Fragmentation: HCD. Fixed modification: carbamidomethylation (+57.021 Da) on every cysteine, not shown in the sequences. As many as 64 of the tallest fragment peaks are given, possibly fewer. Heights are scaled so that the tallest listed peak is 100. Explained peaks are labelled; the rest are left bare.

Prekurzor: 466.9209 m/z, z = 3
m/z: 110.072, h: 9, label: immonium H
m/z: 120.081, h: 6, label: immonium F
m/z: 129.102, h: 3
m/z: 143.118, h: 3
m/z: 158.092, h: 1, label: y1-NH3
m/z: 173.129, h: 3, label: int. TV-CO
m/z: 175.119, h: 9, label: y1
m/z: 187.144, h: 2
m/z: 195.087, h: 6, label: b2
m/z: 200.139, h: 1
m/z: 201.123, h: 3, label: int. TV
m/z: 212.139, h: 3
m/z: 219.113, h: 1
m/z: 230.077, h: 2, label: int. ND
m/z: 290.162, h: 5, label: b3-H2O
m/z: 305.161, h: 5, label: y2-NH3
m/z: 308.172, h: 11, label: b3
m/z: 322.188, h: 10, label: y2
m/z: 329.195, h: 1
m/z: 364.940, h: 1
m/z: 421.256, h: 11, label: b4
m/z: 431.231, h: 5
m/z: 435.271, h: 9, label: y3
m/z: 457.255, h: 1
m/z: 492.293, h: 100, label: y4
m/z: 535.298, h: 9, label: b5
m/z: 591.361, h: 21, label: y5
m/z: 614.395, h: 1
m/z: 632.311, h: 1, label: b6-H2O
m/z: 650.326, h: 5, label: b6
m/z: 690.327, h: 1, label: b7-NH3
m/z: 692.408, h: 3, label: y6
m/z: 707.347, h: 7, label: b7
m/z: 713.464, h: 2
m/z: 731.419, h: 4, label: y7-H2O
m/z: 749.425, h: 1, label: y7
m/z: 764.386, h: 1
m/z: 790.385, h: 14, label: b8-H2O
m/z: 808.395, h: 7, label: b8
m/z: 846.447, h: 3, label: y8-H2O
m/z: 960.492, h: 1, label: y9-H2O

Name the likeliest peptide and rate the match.
HGLLNDGTVGIFR, probability 99%

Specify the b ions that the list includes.
b2, b3, b4, b5, b6, b7 and b8.

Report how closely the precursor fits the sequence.
The calculated m/z equals 466.9211; accordingly, the error equals -0.5 ppm.

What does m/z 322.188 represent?
m/z 322.188 corresponds to y2, i.e. the last 2 residues (FR), charge 1+.

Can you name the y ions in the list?
y1, y2, y3, y4, y5, y6 and y7.